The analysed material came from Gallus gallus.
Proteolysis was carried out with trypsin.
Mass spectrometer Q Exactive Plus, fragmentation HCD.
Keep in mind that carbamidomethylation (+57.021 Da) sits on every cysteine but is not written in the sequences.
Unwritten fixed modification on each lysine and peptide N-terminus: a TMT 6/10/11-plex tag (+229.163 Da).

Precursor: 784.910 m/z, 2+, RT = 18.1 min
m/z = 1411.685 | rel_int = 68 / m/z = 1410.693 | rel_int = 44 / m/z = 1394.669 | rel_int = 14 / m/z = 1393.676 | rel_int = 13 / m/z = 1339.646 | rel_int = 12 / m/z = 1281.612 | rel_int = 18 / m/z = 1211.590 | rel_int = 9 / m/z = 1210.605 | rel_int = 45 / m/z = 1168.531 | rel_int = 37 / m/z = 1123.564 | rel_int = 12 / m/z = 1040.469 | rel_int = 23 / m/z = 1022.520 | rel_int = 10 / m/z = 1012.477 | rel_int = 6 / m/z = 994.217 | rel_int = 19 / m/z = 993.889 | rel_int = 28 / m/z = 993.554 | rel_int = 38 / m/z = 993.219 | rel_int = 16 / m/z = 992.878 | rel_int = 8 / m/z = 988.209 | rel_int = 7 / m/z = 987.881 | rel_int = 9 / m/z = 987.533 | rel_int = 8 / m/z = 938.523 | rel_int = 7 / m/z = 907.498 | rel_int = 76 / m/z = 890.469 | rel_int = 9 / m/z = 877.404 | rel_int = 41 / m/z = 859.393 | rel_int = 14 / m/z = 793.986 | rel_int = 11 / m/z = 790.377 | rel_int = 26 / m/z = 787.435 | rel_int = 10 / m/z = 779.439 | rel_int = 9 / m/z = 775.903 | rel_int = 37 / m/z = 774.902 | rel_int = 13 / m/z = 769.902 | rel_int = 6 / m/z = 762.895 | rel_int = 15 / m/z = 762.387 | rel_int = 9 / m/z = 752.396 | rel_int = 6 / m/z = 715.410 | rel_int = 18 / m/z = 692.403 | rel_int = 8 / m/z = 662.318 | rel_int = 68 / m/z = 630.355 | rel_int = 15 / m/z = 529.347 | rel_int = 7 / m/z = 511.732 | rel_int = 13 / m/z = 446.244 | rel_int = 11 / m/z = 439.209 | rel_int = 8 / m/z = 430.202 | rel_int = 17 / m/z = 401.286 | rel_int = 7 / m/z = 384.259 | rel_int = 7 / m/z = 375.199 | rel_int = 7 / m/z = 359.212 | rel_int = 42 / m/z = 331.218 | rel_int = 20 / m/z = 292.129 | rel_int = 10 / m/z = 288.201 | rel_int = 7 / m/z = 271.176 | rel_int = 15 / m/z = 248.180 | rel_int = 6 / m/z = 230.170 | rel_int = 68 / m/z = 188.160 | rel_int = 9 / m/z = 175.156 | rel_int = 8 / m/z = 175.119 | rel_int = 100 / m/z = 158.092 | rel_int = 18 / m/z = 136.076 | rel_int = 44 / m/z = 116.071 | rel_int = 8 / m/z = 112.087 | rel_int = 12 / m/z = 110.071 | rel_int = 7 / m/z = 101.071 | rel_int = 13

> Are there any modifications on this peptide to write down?
None.

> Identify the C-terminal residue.
Arginine (R).

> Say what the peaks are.
175.12: y1 +R, 288.20: y2 +L, 401.29: y3 +L, 529.35: y4 +Q, 692.40: y5 +Y, 779.44: y6 +S, 907.50: y7 +Q, 1022.52: y8 +D, 1123.56: y9 +T, 1210.61: y10 +S, 359.21: b1 +E, 446.24: b2 +S, 662.32: b4 +TD, 790.38: b5 +Q, 877.40: b6 +S, 1040.47: b7 +Y, 1168.53: b8 +Q, 1281.61: b9 +L, 158.09: y1-NH3, 271.18: y2-NH3, 384.26: y3-NH3, 890.47: y7-NH3, 859.39: b6-H2O, 331.22: a1, 762.39: a5, 1012.48: a7, 775.90: precursor-H2O++, 292.13: internal YQ, 101.07: imm(Q), 112.09: imm(R-NH3), 136.08: imm(Y), 230.17: whole tag

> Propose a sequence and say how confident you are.
1) ESTDQSYQLLR | very high

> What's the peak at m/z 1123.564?
The peak at m/z 1123.564 is y9: the last 9 residues (TDQSYQLLR), charge 1+.

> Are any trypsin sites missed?
No, none.

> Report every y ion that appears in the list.
y1, y2, y3, y4, y5, y6, y7, y8, y9 and y10.